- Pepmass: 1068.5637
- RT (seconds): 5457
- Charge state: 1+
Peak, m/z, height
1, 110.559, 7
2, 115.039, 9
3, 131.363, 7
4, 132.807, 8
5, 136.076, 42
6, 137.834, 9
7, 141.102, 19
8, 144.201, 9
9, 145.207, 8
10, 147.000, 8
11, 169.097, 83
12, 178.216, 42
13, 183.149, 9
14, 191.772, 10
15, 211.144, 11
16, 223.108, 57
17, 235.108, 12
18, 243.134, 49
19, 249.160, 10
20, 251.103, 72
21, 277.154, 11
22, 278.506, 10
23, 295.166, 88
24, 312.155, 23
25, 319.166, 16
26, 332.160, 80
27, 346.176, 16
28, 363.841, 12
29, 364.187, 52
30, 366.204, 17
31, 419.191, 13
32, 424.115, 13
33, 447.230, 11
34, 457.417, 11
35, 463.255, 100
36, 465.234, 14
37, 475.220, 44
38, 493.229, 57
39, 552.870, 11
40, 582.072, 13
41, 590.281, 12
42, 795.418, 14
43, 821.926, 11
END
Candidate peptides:
1. SYIELPAYL, probability 99%
PTMs: none
Chemical formula: C52H77N9O15
Mass error: +2.3 ppm
Explained intensity: 72%
Protein: Lysosomal-associated transmembrane protein 5 (LAPTM5, Q13571)
Protein positions: 113-121
Protein's organism: Homo sapiens
Explained peaks:
- y2, 295.166
- y3, 366.204
- y4, 463.255
- b2, 251.103
- b3, 364.187
- b4, 493.229
- y2-H2O, 277.154
- b4-H2O, 475.220
- a2, 223.108
- a4, 465.234
- internal PA-CO, 141.102
- internal PA, 169.097
- internal LP-CO, 183.149
- internal LP, 211.144
- internal AY, 235.108
- internal IE, 243.134
- internal PAY, 332.160
- Y immonium, 136.076

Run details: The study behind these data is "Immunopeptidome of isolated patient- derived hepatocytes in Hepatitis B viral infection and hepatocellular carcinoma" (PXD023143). The analysed material came from Homo sapiens. Enzyme: none (no digestion step). Fragmentation was carried out by HCD, with Orbitrap Fusion Lumos as the instrument.